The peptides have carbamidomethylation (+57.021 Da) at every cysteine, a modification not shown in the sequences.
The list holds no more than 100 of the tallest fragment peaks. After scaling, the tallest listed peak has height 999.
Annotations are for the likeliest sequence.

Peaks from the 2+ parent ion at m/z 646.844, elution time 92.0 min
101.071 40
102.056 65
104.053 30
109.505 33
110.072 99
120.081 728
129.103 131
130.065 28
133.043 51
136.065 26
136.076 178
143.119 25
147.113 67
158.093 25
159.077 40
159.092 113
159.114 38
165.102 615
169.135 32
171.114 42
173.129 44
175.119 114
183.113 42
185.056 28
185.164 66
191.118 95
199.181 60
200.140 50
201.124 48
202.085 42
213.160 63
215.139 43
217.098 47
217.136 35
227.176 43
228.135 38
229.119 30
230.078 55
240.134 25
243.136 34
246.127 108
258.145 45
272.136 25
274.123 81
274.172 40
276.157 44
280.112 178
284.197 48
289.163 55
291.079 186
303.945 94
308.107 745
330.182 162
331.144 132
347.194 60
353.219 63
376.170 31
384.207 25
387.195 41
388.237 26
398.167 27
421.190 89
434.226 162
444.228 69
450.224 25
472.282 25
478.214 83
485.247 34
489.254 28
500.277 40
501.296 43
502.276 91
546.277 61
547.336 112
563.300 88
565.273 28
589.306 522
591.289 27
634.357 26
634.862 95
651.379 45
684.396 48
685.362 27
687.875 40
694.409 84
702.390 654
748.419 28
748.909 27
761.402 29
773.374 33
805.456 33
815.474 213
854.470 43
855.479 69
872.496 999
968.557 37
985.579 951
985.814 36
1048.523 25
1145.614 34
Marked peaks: y1 +R = 175.119, y2 +N = 289.163, y4 +NV = 502.276, y5 +S = 589.306, y6 +L = 702.390, y7 +L = 815.474, y8 +G = 872.496, y9 +L = 985.579, y10 +C = 1145.614, b2 +FC = 308.107, b3 +L = 421.190, b4 +G = 478.214, y1-NH3 = 158.093, y2-NH3 = 272.136, y4-NH3 = 485.247, y6-NH3 = 685.362, y9-NH3 = 968.557, a2 = 280.112, int LG-CO = 143.119, int LG = 171.114, int LS-CO = 173.129, int LS-H2O = 183.113, int LL-CO = 199.181, int LS = 201.124, int LL = 227.176, int CL-CO = 246.127, int CL = 274.123, int LGL = 284.197, int CLG = 331.144, int CLGL = 444.228, imm. F = 120.081, imm. C(cam) = 133.043
Interpretation: FCLGLLSNVNR (confidence 99%)
Mods: only the fixed ones | Theoretical neutral mass: 1291.6707 Da | Backbone bonds with an ion: 9 of 10 | Neutral mass: 1291.673 Da | Stretches of unproven order: N8-V9

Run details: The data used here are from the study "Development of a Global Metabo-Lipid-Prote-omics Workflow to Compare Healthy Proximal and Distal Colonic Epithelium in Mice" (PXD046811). The sample under study is from Mus musculus. Sample conditions: genotype: wild type; health: healthy. The proteins had been digested by trypsin. MS/MS on Q Exactive HF-X, fragmentation by HCD.